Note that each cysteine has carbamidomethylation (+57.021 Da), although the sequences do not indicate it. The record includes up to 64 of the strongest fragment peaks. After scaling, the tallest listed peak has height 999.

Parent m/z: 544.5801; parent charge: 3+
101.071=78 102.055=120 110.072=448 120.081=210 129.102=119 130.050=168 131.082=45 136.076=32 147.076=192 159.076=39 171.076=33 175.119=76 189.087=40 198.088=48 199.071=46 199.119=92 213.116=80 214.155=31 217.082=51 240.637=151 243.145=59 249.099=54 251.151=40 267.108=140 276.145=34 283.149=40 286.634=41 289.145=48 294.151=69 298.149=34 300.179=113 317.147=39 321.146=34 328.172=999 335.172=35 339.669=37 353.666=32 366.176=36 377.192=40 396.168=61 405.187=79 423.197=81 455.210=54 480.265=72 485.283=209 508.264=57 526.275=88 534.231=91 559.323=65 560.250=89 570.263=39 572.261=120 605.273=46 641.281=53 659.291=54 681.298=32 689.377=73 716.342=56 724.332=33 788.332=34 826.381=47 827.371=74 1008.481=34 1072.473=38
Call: RGNPM[Oxidation]SEQGVHEFQ
ID confidence: firm
PTMs: oxidation on M5 | Chemical formula: C67H102N22O24S | Mass error: +1.6 ppm | Matched intensity: 64% | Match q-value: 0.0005 | Peptide ends: one end was not made by the enzyme
Marked peaks: 147.076 y1, 560.250 y4, 716.342 y6, 328.172 b3, 213.116 b4^2, 572.261 b5, 286.634 b5^2, 659.291 b6, 788.332 b7, 1072.473 b10, 605.273 b11^2, 130.050 y1-NH3, 826.381 y7-H2O, 827.371 y7-NH3, 508.264 b5-CH4SO, 641.281 b6-H2O, 321.146 b6-H2O^2, 724.332 b7-CH4SO, 1008.481 b10-CH4SO, 300.179 a3, 189.087 SE-CO internal, 199.071 SE-H2O internal, 217.082 SE internal, 249.099 HE-H2O internal, 267.108 HE internal, 366.176 VHE internal, 423.197 GVHE internal, 101.071 imm. Q, 102.055 imm. E, 110.072 imm. H, 120.081 imm. F

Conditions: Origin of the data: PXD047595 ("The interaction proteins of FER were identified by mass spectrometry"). The specimen is from Arabidopsis thaliana. Experimental condition: genotype: FER-GFP transgenic; treatment: FER-GFP pull-down. Enzymatic digestion was performed using trypsin. Tandem mass spectra were obtained on Q Exactive Plus by means of HCD fragmentation.